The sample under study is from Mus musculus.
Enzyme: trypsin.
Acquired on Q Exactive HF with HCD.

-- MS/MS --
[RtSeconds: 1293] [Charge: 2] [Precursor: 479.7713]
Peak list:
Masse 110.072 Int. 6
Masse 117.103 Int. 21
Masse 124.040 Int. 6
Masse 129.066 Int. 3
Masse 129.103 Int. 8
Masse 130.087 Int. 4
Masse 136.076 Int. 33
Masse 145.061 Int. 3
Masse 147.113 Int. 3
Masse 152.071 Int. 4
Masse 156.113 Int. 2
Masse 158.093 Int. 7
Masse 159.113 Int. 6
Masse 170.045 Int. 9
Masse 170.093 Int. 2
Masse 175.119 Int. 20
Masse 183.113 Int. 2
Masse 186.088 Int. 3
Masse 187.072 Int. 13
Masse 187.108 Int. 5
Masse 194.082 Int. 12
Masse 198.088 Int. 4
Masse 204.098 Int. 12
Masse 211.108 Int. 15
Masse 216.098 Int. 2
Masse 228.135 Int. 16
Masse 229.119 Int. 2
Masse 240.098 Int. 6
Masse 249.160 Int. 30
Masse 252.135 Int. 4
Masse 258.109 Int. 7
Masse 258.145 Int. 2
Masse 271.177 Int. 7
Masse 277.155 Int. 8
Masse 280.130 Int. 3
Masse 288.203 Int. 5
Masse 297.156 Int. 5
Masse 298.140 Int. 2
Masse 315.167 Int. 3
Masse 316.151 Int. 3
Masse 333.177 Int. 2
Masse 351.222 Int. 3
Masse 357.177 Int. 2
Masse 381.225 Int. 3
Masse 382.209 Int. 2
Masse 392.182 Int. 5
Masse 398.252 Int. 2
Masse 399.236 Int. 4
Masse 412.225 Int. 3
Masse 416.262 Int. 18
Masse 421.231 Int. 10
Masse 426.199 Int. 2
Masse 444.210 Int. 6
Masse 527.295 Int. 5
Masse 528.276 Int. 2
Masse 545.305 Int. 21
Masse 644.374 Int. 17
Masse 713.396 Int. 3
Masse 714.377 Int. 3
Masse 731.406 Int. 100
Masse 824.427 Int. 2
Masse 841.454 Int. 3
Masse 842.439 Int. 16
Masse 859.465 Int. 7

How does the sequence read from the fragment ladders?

The precursor, m/z 479.7713 with charge state 2+, has neutral mass 957.528 Da.

y ions, from the C-terminus, starting at water plus a proton (19.018):
y1 175.119: +156.101 = R
y2 288.203: +113.084 = L/I
y3 416.262: +128.059 = Q
y4 545.305: +129.043 = E
y5 644.374: +99.069 = V
y6 731.406: +87.032 = S
y7 859.465: +128.059 = Q
Going from the last y ion to the whole peptide (MH+): 99.07 = V

b ions, from the N-terminus, starting at a proton (1.007):
b2 228.135: +227.128 = a gap that may be A + R, or L/I + N, or Q + V (this step gives no order)
b3 315.167: +87.032 = S

Answer: the peptide is VQSVEQIR, with calculated mass 957.524 Da. The masses do not tell L from I, so that choice is not read from the ladders.

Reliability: 99%
Peak identities:
175.119 → y1
288.203 → y2
416.262 → y3
545.305 → y4
644.374 → y5
731.406 → y6
859.465 → y7
228.135 → b2
315.167 → b3
158.093 → y1-NH3
271.177 → y2-NH3
398.252 → y3-H2O
399.236 → y3-NH3
527.295 → y4-H2O
528.276 → y4-NH3
713.396 → y6-H2O
714.377 → y6-NH3
841.454 → y7-H2O
842.439 → y7-NH3
421.231 → y7-H2O^2
211.108 → b2-NH3
297.156 → b3-H2O
298.140 → b3-NH3
159.113 → int. SV-CO
187.108 → int. SV
198.088 → int. QS-H2O
216.098 → int. QS
229.119 → int. VE
240.098 → int. EQ-H2O
258.109 → int. EQ
316.151 → int. SVE
357.177 → int. VEQ
444.210 → int. QSVE